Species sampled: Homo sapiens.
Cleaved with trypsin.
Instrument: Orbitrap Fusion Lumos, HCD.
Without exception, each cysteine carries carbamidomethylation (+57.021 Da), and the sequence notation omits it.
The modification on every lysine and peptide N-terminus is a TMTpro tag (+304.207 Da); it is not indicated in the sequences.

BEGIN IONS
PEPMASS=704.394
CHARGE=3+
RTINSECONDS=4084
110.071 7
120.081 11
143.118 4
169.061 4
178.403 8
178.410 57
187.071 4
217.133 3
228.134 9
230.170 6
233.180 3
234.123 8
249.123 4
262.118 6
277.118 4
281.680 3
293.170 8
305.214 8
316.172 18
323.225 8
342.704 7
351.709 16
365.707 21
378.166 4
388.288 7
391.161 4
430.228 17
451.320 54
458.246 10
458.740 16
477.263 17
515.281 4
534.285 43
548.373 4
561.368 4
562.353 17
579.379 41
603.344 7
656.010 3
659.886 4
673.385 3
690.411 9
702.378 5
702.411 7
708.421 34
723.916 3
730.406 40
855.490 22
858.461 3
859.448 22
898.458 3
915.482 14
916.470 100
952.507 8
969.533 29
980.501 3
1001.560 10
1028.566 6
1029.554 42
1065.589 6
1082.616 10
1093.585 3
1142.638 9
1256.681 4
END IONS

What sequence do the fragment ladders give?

The precursor sits at m/z 704.394 with charge 3+, so the neutral mass is 2110.160 Da.

y ladder (C-terminus first), start = water + proton (19.018):
y1 451.320: +432.302 = K(+304.21)
y2 579.379: +128.059 = Q
y3 708.421: +129.042 = E
y4 855.490: +147.069 = F
y5 969.533: +114.043 = N
y6 1082.616: +113.083 = L/I
The gap from the last y ion to the whole peptide (MH+) is 1028.55, which corresponds to a gap that this step does not resolve

b ladder, read from the N-terminal end, beginning with a proton (1.007):
b2 477.263: +476.256 = a gap consistent with D + G, after taking off the terminal +304.21
b3 534.285: +57.022 = G
b5 730.406: +196.121 = a gap consistent with P + V
b6 859.448: +129.042 = perhaps E
b7 916.470: +57.022 = G
b8 1029.554: +113.084 = L/I
b9 1142.638: +113.084 = L/I
b10 1256.681: +114.043 = N

Putting the steps together: [gap 476.256]G[gap 196.121][gap 129.042]GLLNFEQK. This is not a full sequence. Each L may be isoleucine.

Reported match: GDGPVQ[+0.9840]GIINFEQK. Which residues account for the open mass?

476.256 = [+304.2071]-GD (calculated 476.256)
196.121 = PV (calculated 196.121)
129.042 = Q[+0.9840] (calculated 129.043)
Peptide mass: 2110.156 Da (calculated).

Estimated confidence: 99%
Annotation: 451.320 y1 | 579.379 y2 | 708.421 y3 | 855.490 y4 | 969.533 y5 | 1082.616 y6 | 477.263 b2 | 534.285 b3 | 730.406 b5 | 859.448 b6 | 916.470 b7 | 1029.554 b8 | 1142.638 b9 | 1256.681 b10 | 561.368 y2-H2O | 562.353 y2-NH3 | 281.680 y2-NH3^2 | 690.411 y3-H2O | 952.507 y5-NH3 | 1065.589 y6-NH3 | 898.458 b7-H2O | 702.411 a5 | 1001.560 a8 | 187.071 internal-Q[+0.9840]G | 228.134 internal-IN | 234.123 internal-NF-CO | 249.123 internal-FE-CO | 262.118 internal-NF | 277.118 internal-FE | 391.161 internal-NFE | 120.081 imm F | 305.214 intact tag